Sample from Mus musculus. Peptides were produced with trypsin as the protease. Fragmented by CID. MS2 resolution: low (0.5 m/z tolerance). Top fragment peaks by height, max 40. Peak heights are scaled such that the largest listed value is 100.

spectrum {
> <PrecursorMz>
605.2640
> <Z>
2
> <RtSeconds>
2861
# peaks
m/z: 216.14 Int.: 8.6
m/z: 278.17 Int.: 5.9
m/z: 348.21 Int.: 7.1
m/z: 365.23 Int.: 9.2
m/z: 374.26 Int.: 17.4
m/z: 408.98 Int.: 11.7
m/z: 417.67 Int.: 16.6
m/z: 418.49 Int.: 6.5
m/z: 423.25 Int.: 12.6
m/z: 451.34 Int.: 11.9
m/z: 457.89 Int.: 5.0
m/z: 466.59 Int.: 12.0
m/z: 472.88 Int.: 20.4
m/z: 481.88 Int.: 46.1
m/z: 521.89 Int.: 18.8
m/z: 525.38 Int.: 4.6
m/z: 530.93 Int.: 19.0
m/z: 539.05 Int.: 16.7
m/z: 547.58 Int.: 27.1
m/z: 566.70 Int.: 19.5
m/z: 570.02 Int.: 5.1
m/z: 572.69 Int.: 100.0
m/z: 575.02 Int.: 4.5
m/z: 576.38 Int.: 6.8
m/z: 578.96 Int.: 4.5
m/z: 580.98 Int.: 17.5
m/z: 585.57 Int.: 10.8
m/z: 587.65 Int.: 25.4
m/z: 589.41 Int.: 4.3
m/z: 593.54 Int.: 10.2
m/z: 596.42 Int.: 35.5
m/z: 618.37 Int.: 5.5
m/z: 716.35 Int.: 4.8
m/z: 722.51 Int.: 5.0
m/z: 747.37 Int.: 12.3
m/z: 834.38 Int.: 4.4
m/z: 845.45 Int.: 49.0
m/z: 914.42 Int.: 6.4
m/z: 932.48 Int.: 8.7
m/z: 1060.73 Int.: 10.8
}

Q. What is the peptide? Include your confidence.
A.
  [TMTpro]-IS[Phospho]MESQM (prob. 99%)

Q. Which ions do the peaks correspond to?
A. y2 (278.17), y3 (365.23), b3 (716.35), b4 (845.45), b5 (932.48), y3-NH3 (348.21), b3-H3PO4 (618.37), b4-H3PO4 (747.37), b5-H3PO4 (834.38), b5-H2O (914.42), b6-H3PO4++ (481.88), parent-H2O++ (596.42)

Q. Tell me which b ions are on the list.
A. b3, b4 and b5.